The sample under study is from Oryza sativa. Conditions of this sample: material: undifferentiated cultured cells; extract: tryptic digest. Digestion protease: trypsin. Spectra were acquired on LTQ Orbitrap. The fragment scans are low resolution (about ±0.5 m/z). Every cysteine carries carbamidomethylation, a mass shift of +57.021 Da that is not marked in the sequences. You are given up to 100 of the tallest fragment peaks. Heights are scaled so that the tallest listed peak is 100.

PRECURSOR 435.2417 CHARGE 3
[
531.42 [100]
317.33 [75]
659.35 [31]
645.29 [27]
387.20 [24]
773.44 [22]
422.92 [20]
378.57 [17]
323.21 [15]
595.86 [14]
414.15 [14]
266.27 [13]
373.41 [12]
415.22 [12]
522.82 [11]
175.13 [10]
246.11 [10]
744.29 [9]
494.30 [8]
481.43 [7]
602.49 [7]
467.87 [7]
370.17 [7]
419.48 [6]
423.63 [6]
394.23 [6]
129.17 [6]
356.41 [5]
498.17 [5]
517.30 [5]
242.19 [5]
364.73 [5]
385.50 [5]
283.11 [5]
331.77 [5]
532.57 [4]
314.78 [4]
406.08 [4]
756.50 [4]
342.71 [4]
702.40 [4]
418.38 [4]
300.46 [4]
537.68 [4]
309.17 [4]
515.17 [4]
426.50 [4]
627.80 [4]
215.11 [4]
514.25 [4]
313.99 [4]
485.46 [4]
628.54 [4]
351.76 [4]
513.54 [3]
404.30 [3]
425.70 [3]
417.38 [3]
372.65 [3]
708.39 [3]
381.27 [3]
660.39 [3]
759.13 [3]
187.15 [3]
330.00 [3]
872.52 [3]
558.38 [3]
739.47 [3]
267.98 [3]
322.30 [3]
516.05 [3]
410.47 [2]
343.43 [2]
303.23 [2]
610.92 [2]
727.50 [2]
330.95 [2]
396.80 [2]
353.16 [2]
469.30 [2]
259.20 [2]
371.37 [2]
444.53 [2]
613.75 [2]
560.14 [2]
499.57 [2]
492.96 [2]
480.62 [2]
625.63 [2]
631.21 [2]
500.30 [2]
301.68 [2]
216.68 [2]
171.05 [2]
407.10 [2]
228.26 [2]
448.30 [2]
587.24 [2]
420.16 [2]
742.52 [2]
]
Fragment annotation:
175.13,y1
242.19,b2
246.11,y2
266.27,y5^2
317.33,y3
323.21,b5^2
370.17,b3
371.37,b3 iso1
387.20,b7^2
414.15,y4-18
494.30,b9^2
517.30,b4
522.82,y10-18^2
531.42,y5
532.57,y5 iso1
595.86,y11^2
645.29,b5
659.35,y7
660.39,y7 iso1
702.40,b6
773.44,b7
872.52,b8
Putative IDs: {"LKQFQGAVDAAR": "99%"}
Molecular formula: C57H94N18O17
Precursor mass error: -0.9 ppm
Observed mass: 1302.703 Da